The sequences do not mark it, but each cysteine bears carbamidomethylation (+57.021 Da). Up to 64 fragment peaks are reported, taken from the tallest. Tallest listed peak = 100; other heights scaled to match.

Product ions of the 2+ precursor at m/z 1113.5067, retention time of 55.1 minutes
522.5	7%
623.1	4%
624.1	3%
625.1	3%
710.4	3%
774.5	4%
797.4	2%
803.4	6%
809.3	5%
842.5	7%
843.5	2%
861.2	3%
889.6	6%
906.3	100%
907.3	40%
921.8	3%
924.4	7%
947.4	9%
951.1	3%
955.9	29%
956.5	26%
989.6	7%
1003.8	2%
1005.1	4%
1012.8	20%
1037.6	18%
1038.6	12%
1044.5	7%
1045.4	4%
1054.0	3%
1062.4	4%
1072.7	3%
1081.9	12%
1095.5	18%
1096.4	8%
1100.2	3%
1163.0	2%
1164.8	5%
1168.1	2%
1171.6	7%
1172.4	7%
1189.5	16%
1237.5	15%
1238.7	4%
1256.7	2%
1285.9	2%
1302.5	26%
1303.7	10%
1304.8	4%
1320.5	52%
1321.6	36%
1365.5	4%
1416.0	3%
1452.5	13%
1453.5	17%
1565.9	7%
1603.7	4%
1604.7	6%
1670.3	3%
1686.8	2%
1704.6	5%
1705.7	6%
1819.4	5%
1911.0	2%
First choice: SDLPTM[+15.9949]LSQEAMPWTDIM[+15.9949]K (high)
Modified residues: oxidation on M6 and oxidation on M18
Matched intensity: 67%
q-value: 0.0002
Observed mass: 2224.999 Da
Order not shown by the fragments: S1-D2, P4-M6, E10-A11, D16-K19
Fragment matches: y4 at 522.5, y5 at 623.1, y6 at 809.3, y7 at 906.3, y8 at 1037.6, y10 at 1237.5, y11 at 1365.5, y12 at 1452.5, y13 at 1565.9, y16 at 1911.0, y16++ at 955.9, y17++ at 1012.8, b8 at 861.2, b11 at 1189.5, b12 at 1320.5, b14 at 1603.7, b15 at 1704.6, b11-H2O at 1171.6, b12-H2O at 1302.5, b15-H2O at 1686.8, y7 isotope at 907.3, y8 isotope at 1038.6, y10 isotope at 1238.7, b12-H2O isotope at 1303.7, b12 isotope at 1321.6, b15 isotope at 1705.7

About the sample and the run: The sample originates from Verticillium longisporum. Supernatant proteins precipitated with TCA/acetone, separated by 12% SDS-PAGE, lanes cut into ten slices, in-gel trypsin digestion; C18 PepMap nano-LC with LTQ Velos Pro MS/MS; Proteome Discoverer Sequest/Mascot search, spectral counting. Digestion of the proteins employed trypsin. Tandem mass spectra were obtained on LTQ Orbitrap Velos by means of CID fragmentation. Fragment tolerance: 0.5 m/z.